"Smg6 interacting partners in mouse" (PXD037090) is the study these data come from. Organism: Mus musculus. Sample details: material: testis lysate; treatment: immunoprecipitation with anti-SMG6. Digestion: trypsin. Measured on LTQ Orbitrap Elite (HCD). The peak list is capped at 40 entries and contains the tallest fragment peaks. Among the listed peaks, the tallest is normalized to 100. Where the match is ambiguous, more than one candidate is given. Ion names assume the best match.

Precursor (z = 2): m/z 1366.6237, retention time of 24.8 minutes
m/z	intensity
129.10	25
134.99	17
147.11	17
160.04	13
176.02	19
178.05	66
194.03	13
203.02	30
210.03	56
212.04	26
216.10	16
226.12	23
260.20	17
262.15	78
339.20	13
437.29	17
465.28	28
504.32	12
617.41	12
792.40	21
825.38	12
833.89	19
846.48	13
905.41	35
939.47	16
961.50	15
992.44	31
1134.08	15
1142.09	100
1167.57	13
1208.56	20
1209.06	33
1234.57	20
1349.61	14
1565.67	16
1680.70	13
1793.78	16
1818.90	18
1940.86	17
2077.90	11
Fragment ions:
m/z 262.15: y2
m/z 905.41: y8
m/z 992.44: y9
m/z 1234.57: y11
m/z 1349.61: y12
m/z 1565.67: y14
m/z 1680.70: y15
m/z 1793.78: y16
m/z 1940.86: y17
m/z 2077.90: y18
m/z 1208.56: y21 2+
m/z 216.10: b2
m/z 792.40: b7
m/z 939.47: b8
m/z 1167.57: b10
m/z 339.20: int PQL
m/z 1209.06: y21 2+ iso1
Potential peptides:
1) SQTPQLHFLDTDDEISPTSWGDSR 99%
PTMs: none; Formula: C117H174N32O44; Calculated mass: 2731.2362 Da; Share of listed intensity explained: 40%; From protein: Telomerase-binding protein EST1A (Smg6, P61406); Protein's organism: Mus musculus